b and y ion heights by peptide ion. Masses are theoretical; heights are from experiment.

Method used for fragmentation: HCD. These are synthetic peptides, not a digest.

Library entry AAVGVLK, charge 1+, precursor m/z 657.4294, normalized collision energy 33
<peaks>
143.08  5.0 = b2
147.11  20.0 = y1
242.15  10.0 = b3
260.20  54.0 = y2
299.17  100.0 = b4
359.27  12.0 = y3
398.24  51.0 = b5
416.29  40.0 = y4
511.32  10.0 = b6
515.36  27.0 = y5
586.39  4.0 = y6
</peaks>

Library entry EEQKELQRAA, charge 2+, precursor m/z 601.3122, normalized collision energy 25
<peaks>
259.09  11.0 = b2
317.19  21.0 = y3
387.15  15.0 = b3
408.24  7.0 = y7^2
445.25  33.0 = y4
472.27  100.0 = y8^2
515.25  5.0 = b4
521.27  34.0 = b8^2
536.79  41.0 = y9^2
556.79  44.0 = b9^2
558.34  54.0 = y5
644.29  15.0 = b5
687.38  91.0 = y6
757.37  8.0 = b6
815.47  53.0 = y7
885.43  10.0 = b7
943.53  22.0 = y8
</peaks>

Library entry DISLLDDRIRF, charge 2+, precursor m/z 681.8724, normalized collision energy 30
<peaks>
229.12  11.1 = b2
316.15  22.2 = b3
322.19  3.2 = y2
353.70  47.6 = y5^2
411.22  17.5 = y6^2
429.23  7.9 = b4
467.76  4.8 = y7^2
524.30  7.9 = y8^2
542.32  4.8 = b5
567.82  9.5 = y9^2
591.37  14.3 = y4
599.33  17.5 = b10^2
624.36  100.0 = y10^2
657.35  4.8 = b6
706.40  6.3 = y5
</peaks>

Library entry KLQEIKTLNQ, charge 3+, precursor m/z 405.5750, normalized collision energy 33
<peaks>
147.08  100.0 = y1
185.63  3.6 = b3^2
242.19  33.9 = b2
261.12  7.1 = y2
306.69  1.8 = b5^2
370.24  26.8 = b3
421.26  21.4 = b7^2
477.80  16.1 = b8^2
499.29  66.1 = b4
534.82  16.1 = b9^2
612.37  41.1 = b5
740.47  12.5 = b6
841.51  3.6 = b7
</peaks>

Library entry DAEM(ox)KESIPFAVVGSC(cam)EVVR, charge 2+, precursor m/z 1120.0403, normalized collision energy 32
<peaks>
175.12  12.0 = y1
187.07  6.0 = b2
274.19  4.0 = y2
316.11  25.0 = b3
373.26  5.0 = y3
463.15  22.0 = b4
502.30  2.0 = y4
591.24  7.0 = b5
662.33  4.0 = y5
720.29  21.0 = b6
749.36  4.0 = y6
806.38  24.0 = y7
807.32  16.0 = b7
888.97  4.0 = y16^2
905.45  21.0 = y8
920.40  16.0 = b8
962.49  2.0 = y17^2
1004.52  10.0 = y9
1062.53  1.0 = y19^2
1075.56  9.0 = y10
1222.62  4.0 = y11
1319.68  100.0 = y12
1432.76  4.0 = y13
1519.79  5.0 = y14
</peaks>

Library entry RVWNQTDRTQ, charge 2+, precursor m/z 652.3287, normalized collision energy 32
<peaks>
147.08  34.0 = y1
248.12  28.0 = y2
256.18  18.0 = b2
404.23  92.0 = y3
442.26  26.0 = b3
519.25  14.0 = y4
528.77  42.0 = b8^2
579.29  20.0 = b9^2
684.36  20.0 = b5
900.43  100.0 = b7
1048.48  32.0 = y8
1147.55  18.0 = y9
</peaks>

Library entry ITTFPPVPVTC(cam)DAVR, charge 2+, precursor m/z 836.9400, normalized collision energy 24
<peaks>
215.14  4.0 = b2
316.19  3.0 = b3
345.22  2.0 = y3
463.26  4.0 = b4
560.31  2.0 = b5
605.82  100.0 = y11^2
679.35  5.0 = y12^2
729.87  2.0 = y13^2
756.43  3.0 = b7
917.45  17.0 = y8
1113.57  16.0 = y10
1210.62  56.0 = y11
1357.69  2.0 = y12
</peaks>

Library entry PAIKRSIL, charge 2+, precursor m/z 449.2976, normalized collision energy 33
<peaks>
132.10  11.0 = y1
169.10  54.0 = b2
245.19  2.0 = y2
282.18  5.0 = b3
308.71  2.0 = y5^2
327.21  4.0 = b6^2
365.25  7.0 = y6^2
383.75  22.0 = b7^2
400.77  29.0 = y7^2
488.32  15.0 = y4
566.38  2.0 = b5
616.41  57.0 = y5
653.41  3.0 = b6
729.50  90.0 = y6
766.49  4.0 = b7
800.54  100.0 = y7
</peaks>

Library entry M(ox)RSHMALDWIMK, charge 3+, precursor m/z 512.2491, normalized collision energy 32
<peaks>
147.11  64.0 = y1
264.62  44.0 = b4^2
278.15  44.0 = y2
330.14  38.0 = b5^2
365.66  38.0 = b6^2
391.24  6.0 = y3
422.20  10.0 = b7^2
479.72  100.0 = b8^2
504.26  4.0 = y8^2
528.23  86.0 = b4
572.75  34.0 = b9^2
577.32  20.0 = y4
629.30  4.0 = b10^2
659.28  4.0 = b5
692.34  22.0 = y5
730.31  6.0 = b6
805.43  28.0 = y6
876.46  34.0 = y7
958.42  24.0 = b8
1007.51  6.0 = y8
1144.50  8.0 = b9
</peaks>